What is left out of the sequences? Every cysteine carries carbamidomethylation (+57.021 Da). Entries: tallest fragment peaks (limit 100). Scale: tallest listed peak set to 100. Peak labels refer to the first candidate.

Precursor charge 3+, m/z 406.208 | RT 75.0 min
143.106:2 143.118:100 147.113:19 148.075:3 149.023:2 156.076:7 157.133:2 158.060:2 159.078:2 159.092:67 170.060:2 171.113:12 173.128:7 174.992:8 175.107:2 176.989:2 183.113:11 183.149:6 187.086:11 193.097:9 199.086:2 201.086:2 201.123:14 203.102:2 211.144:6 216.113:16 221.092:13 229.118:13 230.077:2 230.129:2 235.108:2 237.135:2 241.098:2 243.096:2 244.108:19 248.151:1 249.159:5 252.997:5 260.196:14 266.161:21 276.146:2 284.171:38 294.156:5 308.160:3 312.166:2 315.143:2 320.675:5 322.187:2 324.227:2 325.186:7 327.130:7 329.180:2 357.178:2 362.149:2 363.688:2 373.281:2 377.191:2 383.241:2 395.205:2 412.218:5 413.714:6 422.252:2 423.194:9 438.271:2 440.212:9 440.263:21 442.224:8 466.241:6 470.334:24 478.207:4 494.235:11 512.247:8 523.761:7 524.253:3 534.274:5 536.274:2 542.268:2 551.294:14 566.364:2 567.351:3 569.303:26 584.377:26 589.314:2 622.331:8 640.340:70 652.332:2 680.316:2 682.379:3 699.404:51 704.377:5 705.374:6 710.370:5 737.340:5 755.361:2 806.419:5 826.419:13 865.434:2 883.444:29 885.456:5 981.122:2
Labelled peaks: 143.118 [a2], 147.113 [y1], 159.092 [imm. W], 171.113 [b2], 193.097 [int YG-CO], 201.086 [int AE], 216.113 [int GW-CO], 221.092 [int YG], 237.135 [int VH], 244.108 [int GW], 266.161 [y2-H2O], 284.171 [y2], 294.156 [int GVH], 315.143 [int GWA], 320.675 [y6(2+)], 357.178 [int AEGV], 383.241 [y3], 413.714 [y7(2+)], 422.252 [y4-H2O], 440.263 [y4], 442.224 [y8(2+)], 478.207 [int YGWA], 523.761 [y9(2+)], 551.294 [y5-H2O], 569.303 [y5], 622.331 [y6-H2O], 640.340 [y6], 826.419 [y7], 865.434 [y8-H2O], 883.444 [y8]
Call: GLYGWAEGVHK
Conf.: 99%
Mods: none | Backbone bonds with an ion: 9 of 10 | Protein match: FHA domain-containing protein (B9G79_15955, A0A1Z3NBW1) | Location: 513-523 | Protein's organism: Bdellovibrio bacteriovorus | Measured neutral mass: 1215.602 Da | Order not fixed by the main ion series: G1-L2
Looks chimeric with: LDNPILK (2+, m/z 406.75): 229.118 [b2], 260.196 [y2], 373.281 [y3], 440.212 [b4], 470.334 [y4], 584.377 [y5], 699.404 [y6]

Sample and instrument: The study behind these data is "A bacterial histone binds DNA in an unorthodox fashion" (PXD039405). The proteins were cleaved with trypsin. Which fragmentation method? HCD.